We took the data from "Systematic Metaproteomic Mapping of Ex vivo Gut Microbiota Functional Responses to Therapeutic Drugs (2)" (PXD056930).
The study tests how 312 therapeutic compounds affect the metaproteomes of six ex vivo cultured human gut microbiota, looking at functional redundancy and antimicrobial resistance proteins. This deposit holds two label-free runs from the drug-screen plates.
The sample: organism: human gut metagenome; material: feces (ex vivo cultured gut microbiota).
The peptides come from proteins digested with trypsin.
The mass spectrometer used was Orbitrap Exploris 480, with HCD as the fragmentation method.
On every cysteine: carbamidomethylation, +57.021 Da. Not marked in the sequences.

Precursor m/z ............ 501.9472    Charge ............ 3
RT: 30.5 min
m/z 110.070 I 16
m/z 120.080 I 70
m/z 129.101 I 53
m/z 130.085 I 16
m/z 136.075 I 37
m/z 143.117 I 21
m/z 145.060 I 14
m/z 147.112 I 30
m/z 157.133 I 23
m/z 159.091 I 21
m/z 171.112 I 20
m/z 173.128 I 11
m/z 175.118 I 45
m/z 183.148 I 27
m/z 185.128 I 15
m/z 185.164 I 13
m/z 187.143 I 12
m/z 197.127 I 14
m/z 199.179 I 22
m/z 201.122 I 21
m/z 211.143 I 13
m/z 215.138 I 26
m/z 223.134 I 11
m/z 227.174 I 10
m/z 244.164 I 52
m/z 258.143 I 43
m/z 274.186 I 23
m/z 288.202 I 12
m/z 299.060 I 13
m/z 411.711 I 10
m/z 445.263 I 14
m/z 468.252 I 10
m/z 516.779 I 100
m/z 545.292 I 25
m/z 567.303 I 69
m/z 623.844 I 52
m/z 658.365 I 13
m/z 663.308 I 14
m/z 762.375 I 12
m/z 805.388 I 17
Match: SGLITPIYVDNRR
Est. probability: 99%
Molecular formula: C66H110N20O20
Monoisotopic mass: 1502.8205 Da
Bonds covered: 8 of 12
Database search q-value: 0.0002
Observed mass: 1502.820 Da
Order not fixed by the main ion series: S1-G2, Y8-D10, N11-R12
Fragment assignments:
ion	m/z
y8^2	516.779
y9^2	567.303
y10^2	623.844
y1	175.118
b3	258.143
imm Y	136.075
internal-PI-28	183.148
internal-IT	215.138
internal-LI-28	199.179
internal-GL-28	143.117
internal-GL	171.112
y6-17	805.388
internal-IT-18	197.127
y3	445.263
b2	145.060
internal-PI	211.143
internal-IT-28	187.143
y3^2	223.134
y7^2	468.252
internal-LI	227.174
y6^2	411.711